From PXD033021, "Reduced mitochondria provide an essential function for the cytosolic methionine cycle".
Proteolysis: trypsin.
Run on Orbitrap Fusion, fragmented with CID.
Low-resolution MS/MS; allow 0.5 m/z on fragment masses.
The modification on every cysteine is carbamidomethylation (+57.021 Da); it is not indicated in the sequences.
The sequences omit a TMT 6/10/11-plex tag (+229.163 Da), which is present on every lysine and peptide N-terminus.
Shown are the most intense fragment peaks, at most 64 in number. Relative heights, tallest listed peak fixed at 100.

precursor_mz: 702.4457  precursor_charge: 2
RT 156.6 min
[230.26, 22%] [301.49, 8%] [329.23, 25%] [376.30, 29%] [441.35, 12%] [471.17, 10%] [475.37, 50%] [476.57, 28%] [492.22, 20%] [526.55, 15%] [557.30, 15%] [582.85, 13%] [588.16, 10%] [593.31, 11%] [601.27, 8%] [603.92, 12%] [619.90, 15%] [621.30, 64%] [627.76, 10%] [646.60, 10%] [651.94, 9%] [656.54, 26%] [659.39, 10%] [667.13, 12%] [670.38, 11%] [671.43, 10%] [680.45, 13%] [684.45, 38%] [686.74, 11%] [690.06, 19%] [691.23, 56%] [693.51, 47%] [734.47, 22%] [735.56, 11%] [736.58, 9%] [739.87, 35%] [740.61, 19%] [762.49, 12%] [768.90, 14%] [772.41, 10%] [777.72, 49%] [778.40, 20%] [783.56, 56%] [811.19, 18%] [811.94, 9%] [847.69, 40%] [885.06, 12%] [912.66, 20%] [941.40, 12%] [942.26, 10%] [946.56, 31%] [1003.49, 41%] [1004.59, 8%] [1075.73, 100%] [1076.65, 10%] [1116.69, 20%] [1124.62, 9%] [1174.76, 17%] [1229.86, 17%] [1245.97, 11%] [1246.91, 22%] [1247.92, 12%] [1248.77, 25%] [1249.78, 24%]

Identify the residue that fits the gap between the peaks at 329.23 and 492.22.
Taking the difference yields 162.99, in agreement with tyrosine (Y), residue mass 163.06.

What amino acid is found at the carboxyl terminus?
R, arginine.

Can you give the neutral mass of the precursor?
In daltons, 1402.877, from (m/z − 1.00728) × 2.

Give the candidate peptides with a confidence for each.
VYELLVGIIR (confidence 0.99)

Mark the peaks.
329.23 b1 | 492.22 b2 | 557.30 y5 | 593.31 a3 | 621.30 b3 | 670.38 y6 | 693.51 prec-H2O 2+ | 734.47 b4 | 735.56 b4 13C | 783.56 y7 | 847.69 b5 | 912.66 y8 | 946.56 b6 | 1003.49 b7 | 1004.59 b7 13C | 1075.73 y9 | 1076.65 y9 13C | 1116.69 b8 | 1229.86 b9

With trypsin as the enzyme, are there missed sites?
None were missed.